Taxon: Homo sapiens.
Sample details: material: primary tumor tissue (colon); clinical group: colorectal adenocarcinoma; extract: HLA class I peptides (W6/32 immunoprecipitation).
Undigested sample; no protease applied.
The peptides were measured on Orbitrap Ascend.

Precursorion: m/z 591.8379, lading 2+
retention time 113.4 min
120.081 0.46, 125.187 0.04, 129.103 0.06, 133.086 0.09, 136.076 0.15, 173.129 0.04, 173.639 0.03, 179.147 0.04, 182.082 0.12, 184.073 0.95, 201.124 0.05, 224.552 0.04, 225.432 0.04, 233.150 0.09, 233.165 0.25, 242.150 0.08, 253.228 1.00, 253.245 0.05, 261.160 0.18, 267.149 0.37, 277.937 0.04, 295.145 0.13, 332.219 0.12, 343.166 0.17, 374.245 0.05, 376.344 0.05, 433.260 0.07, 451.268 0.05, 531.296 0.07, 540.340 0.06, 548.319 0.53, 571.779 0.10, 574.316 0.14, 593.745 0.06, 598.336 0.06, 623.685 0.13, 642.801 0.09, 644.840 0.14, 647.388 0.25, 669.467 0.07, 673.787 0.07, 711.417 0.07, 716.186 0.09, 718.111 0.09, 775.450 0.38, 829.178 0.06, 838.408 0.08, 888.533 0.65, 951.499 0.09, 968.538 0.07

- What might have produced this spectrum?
  - FFLQVPLRY (99%)

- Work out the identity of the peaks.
  182.082 y1+ +Y; 451.268 y3+ +LR; 548.319 y4+ +P; 647.388 y5+ +V; 775.450 y6+ +Q; 888.533 y7+ +L; 295.145 b2+ +FF; 433.260 y3-H2O+; 531.296 y4-NH3+; 267.149 a2+; 120.081 immonium F; 136.076 immonium Y

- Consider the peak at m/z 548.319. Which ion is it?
  You are looking at y4+ at m/z 548.319, which corresponds to the last 4 residues (PLRY), charge 1+.

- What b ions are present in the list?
  b2.

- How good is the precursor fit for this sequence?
  Calculated m/z: 591.8371; error: +1.3 ppm.

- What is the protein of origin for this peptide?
  UV radiation resistance-associated gene protein (UVRAG, Q9P2Y5), residues 376 to 384.